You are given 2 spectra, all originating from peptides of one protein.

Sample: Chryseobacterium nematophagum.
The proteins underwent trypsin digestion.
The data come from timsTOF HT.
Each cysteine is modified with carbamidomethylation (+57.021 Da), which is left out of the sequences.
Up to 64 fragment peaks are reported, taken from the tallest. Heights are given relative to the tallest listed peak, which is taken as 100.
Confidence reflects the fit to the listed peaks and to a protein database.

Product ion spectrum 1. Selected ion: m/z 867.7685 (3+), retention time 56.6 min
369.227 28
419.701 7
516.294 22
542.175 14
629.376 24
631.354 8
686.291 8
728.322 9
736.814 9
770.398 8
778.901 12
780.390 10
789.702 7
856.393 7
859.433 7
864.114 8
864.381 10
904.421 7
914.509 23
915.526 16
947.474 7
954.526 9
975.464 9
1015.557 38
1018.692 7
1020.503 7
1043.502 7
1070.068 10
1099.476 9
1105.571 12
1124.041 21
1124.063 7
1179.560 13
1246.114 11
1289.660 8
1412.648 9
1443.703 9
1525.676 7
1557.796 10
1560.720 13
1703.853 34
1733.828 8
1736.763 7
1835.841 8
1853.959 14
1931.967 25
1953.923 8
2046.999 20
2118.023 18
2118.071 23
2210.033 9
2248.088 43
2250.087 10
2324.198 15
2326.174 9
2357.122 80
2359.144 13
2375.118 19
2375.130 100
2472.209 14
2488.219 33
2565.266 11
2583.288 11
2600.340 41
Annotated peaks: {"1443.703": "y11", "778.901": "y12^2 +I", "1703.853": "y13 +F", "1931.967": "y15 +DI", "2046.999": "y16 +D", "2118.023": "y17 +A", "1124.041": "y18^2 +E", "2375.130": "y19 +Q", "2488.219": "y20 +L", "2326.174": "b19", "2357.122": "y19-H2O", "1179.560": "y19-NH3^2"}
Ranking:
#1 ILQEADDIFIEELYKNDLYEK (0.99)

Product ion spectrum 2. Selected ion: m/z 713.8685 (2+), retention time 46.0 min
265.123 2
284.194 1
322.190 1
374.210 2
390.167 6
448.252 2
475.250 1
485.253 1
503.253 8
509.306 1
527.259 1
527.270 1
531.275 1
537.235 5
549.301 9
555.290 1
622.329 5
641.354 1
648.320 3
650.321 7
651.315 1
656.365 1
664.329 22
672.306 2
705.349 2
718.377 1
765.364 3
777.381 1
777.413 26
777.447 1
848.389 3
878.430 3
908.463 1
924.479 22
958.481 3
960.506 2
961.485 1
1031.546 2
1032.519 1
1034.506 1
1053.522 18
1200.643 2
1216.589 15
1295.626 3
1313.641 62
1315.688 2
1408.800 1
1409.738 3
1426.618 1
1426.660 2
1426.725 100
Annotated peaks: {"448.252": "y4", "549.301": "y5 +T", "664.329": "y6 +D", "777.413": "y7 +L", "924.479": "y8 +F", "1053.522": "y9 +E", "527.259": "y9^2", "1216.589": "y10 +Y", "1313.641": "y11 +P", "374.210": "b3 +LPY", "503.253": "b4 +E", "650.321": "b5 +F", "878.430": "b7 +LD", "1295.626": "y11-H2O", "648.320": "y11-H2O^2", "622.329": "a5", "705.349": "parent-NH3^2", "1426.725": "parent", "390.167": "int(PYE)", "537.235": "int(PYEF)"}
Ranking:
#1 LPYEFLDTVSSR (0.99)

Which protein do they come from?
GMP synthase [glutamine-hydrolyzing] (guaA, A0A3M7LCH9).

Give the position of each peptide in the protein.
ILQEADDIFIEELYKNDLYEK (407-427), LPYEFLDTVSSR (472-483).

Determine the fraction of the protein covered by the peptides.
In residues: 33 of 509, or 6%.